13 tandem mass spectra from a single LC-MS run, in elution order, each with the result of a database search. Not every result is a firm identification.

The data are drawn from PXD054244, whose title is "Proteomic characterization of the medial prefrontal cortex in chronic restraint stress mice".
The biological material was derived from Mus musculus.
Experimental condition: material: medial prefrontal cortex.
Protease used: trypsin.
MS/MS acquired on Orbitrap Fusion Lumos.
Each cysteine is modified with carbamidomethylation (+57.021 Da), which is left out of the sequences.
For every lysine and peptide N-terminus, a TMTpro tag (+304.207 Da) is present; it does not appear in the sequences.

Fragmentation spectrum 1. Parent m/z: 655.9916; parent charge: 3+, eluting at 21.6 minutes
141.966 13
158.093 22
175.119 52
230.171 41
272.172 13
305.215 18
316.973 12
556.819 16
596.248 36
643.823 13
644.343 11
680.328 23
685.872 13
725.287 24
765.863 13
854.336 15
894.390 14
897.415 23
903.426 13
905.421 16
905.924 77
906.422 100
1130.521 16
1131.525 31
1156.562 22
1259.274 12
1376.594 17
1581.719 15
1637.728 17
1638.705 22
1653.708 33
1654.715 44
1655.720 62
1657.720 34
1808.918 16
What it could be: {"MEDKEECSSSR": "very strong, 99%"}
Modified residues: only the fixed ones
Error: +5.1 ppm
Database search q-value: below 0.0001
Neutral mass: 1964.953 Da
Ions assigned:
158.09	y1-NH3
175.12	y1
305.22	intact tag
556.82	b4++
596.25	y5
643.82	y8++
680.33	b3
725.29	y6
854.34	y7

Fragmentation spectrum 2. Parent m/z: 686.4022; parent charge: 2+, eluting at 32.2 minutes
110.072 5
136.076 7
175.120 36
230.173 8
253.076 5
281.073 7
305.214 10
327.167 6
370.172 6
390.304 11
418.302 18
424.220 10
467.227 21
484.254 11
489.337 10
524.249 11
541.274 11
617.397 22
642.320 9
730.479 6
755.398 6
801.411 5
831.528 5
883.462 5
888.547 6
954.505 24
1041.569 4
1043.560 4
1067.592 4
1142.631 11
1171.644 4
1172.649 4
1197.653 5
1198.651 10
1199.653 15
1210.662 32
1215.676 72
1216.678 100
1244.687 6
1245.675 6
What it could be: {"IAQITGPPDR": "very strong, 99%"}
Modified residues: only the fixed ones
Error: +4.1 ppm
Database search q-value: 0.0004
Neutral mass: 1370.790 Da
Ions assigned:
175.12	y1
305.21	intact tag
370.17	y3-NH3
390.30	a1
418.30	b1
467.23	y4-NH3
484.25	y4
489.34	b2
524.25	y5-NH3
541.27	y5
617.40	b3
642.32	y6
730.48	b4
755.40	y7
831.53	b5
883.46	y8
888.55	b6
954.51	y9

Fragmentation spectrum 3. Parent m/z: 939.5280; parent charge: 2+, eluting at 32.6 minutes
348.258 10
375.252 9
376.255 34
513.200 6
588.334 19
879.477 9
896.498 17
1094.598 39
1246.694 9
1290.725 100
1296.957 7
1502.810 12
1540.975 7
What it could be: {"APDPVPTPGPASAQLR": "strong, 90%"}
Modified residues: only the fixed ones
Error: +4.4 ppm
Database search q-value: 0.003
Neutral mass: 1877.041 Da
Ions assigned:
348.26	a1
376.26	b1
588.33	b3
879.48	y9-NH3
896.50	y9
1094.60	y11
1290.73	y13
1502.81	y15

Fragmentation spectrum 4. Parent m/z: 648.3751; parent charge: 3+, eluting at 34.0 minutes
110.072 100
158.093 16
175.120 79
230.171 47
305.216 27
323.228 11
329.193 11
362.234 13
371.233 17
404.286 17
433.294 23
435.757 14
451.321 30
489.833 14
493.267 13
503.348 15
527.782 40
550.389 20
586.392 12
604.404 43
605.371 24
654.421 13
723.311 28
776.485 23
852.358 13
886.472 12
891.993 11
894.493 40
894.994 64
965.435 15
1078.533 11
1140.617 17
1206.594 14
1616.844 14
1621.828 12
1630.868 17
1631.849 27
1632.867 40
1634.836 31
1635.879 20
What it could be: {"KQILESMQSDR": "strong, 90%"}
Modified residues: only the fixed ones
Error: +11.9 ppm
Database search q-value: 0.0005
Neutral mass: 1942.103 Da
Ions assigned:
158.09	y1-NH3
175.12	y1
305.22	intact tag
433.29	b2++
489.83	b3++
654.42	b6++
723.31	y6
852.36	y7
965.44	y8
1078.53	y9
1206.59	y10

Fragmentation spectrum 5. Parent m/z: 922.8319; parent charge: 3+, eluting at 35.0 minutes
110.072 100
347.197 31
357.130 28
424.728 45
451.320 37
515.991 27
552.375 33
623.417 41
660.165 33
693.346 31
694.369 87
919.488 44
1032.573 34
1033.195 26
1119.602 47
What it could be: {"TSSNPGALSHETGLSGLETATK": "strong, 90%"}
Modified residues: only the fixed ones
Error: +1.7 ppm
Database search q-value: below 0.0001
Neutral mass: 2765.474 Da
Ions assigned:
110.07	Imm-H
451.32	y1
552.38	y2
623.42	y3
693.35	b11++
694.37	b4
919.49	b7
1032.57	b8
1119.60	b9

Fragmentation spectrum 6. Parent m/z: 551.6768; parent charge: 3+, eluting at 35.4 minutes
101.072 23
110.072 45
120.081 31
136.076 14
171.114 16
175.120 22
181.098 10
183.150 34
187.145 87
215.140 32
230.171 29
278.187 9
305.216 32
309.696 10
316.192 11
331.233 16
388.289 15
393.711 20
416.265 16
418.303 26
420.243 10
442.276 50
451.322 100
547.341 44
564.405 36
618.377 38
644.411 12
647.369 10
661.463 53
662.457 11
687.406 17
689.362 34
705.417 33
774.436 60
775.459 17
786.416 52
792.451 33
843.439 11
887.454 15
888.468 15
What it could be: {"IEASSVTPIK": "very strong, 99%"}
Modified residues: only the fixed ones
Error: +4.8 ppm
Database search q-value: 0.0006
Neutral mass: 1652.009 Da
Ions assigned:
305.22	intact tag
331.23	y3++
418.30	b1
451.32	y1
547.34	b2
564.41	y2
618.38	b3
661.46	y3
687.41	b4-H2O
705.42	b4
774.44	b5-H2O
792.45	b5

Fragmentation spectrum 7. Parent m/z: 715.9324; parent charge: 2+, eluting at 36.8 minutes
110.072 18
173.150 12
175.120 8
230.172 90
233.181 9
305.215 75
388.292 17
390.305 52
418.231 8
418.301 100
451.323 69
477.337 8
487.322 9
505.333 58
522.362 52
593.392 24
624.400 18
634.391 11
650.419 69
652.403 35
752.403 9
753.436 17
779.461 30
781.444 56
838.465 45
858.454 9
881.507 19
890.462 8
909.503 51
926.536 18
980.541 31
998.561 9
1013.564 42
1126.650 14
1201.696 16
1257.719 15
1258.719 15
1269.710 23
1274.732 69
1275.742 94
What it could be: {"LSFEGAAK": "very strong, 99%"}
Modified residues: only the fixed ones
Error: +5.3 ppm
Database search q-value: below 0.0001
Neutral mass: 1429.850 Da
Ions assigned:
305.22	intact tag
390.31	a1
418.30	b1
451.32	y1
477.34	a2
487.32	b2-H2O
505.33	b2
522.36	y2
593.39	y3
634.39	b3-H2O
650.42	y4
652.40	b3
779.46	y5
781.44	b4
838.47	b5
881.51	a6
909.50	b6
926.54	y6
980.54	b7
1013.56	y7

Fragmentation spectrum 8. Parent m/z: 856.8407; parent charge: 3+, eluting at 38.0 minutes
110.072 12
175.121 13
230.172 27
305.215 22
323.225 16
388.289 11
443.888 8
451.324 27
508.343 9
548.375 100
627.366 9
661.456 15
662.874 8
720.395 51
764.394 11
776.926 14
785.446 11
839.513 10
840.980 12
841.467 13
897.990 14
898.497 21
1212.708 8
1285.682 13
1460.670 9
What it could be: {"KNSGSGNADLQNLLPK": "very strong, 99%"}
Modified residues: only the fixed ones
Error: +5.8 ppm
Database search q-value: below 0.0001
Neutral mass: 2567.500 Da
Ions assigned:
305.22	intact tag
451.32	y1
548.38	y2
627.37	b7++
661.46	y3
662.87	b8++
720.40	b9++
776.93	b10++
840.98	b11++
897.99	b12++
898.50	b12++ isotope

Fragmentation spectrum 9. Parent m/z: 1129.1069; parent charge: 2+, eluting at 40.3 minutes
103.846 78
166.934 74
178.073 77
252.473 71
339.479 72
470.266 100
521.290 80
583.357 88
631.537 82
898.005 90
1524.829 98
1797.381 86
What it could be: {"SEVIGDGNQIEVEIPPTR": "weak, 60%"}
Neutral mass: 2256.199 Da
Ions assigned:
470.27	y4
521.29	b2
583.36	y5

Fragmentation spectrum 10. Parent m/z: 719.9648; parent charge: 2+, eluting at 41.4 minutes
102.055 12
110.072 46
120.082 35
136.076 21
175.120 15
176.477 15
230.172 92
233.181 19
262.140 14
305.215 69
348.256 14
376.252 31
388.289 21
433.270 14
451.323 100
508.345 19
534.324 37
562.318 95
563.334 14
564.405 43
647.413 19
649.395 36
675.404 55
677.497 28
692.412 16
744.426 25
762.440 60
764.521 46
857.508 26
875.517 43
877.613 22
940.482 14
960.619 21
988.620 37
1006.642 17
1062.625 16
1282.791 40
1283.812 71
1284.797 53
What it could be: {"AGEISLLK": "very strong, 99%"}
Modified residues: only the fixed ones
Error: +6.8 ppm
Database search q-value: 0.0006
Neutral mass: 1437.915 Da
Ions assigned:
102.06	Imm-E
305.22	intact tag
348.26	a1
376.25	b1
433.27	b2
451.32	y1
534.32	a3
562.32	b3
564.41	y2
675.40	b4
677.50	y3
744.43	b5-H2O
762.44	b5
764.52	y4
857.51	b6-H2O
875.52	b6
877.61	y5
988.62	y6-H2O
1006.64	y6

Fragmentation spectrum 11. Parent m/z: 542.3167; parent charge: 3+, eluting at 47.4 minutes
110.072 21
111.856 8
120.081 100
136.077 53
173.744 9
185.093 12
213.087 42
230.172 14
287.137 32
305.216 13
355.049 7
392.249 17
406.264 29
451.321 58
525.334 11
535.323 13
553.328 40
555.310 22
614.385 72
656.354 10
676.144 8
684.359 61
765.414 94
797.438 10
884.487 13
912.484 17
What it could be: {"TFPDFVYK": "very strong, 99%"}
Modified residues: only the fixed ones
Error: +7.7 ppm
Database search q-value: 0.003
Neutral mass: 1623.928 Da
Ions assigned:
120.08	Imm-F
136.08	Imm-Y
185.09	internal PD-CO
213.09	internal PD
305.22	intact tag
406.26	b1
451.32	y1
525.33	a2
535.32	b2-H2O
553.33	b2
614.39	y2
765.41	b4
884.49	a5
912.48	b5

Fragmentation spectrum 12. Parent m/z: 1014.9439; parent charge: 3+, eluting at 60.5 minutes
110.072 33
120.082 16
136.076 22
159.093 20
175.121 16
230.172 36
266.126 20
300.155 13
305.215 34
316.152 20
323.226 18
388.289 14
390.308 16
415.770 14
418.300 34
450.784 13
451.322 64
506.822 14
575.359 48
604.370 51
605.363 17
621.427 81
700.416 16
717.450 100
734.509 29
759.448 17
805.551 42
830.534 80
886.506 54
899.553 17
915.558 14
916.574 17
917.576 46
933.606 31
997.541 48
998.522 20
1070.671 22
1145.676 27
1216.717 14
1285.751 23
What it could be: {"LGEIISLDASITVTLAAHQAIGLK": "very strong, 99%"}
Modified residues: only the fixed ones
Error: +3.7 ppm
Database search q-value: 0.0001
Neutral mass: 3041.810 Da
Ions assigned:
110.07	Imm-H
266.13	internal HQ
300.16	internal GEI
305.22	intact tag
316.15	internal SLD
390.31	a1
418.30	b1
451.32	y1
604.37	b3
621.43	y3
717.45	b4
734.51	y4
805.55	y5
830.53	b5
899.55	b6-H2O
916.57	y6-NH3
917.58	b6
933.61	y6
1070.67	y7
1145.68	b8
1216.72	b9
1285.75	b10-H2O

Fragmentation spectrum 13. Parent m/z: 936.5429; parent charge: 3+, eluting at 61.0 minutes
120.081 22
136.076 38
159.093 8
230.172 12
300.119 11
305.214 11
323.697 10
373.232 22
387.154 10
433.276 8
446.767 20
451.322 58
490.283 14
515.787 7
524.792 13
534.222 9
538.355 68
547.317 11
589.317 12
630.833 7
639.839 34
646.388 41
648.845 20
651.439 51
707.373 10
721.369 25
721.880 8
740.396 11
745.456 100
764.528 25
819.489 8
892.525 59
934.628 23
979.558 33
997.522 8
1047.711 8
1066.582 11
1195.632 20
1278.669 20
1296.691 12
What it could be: {"QNVVFSSETYSTLIGLLLSK": "very strong, 99%"}
Modified residues: only the fixed ones
Error: +3.2 ppm
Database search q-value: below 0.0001
Neutral mass: 2806.607 Da
Ions assigned:
120.08	Imm-F
136.08	Imm-Y
305.21	intact tag
433.28	b1
451.32	y1
538.36	y2
547.32	b2
646.39	b3
651.44	y3
745.46	b4
764.53	y4
892.53	b5
934.63	y6
979.56	b6
1047.71	y7
1066.58	b7
1195.63	b8
1278.67	b9-H2O
1296.69	b9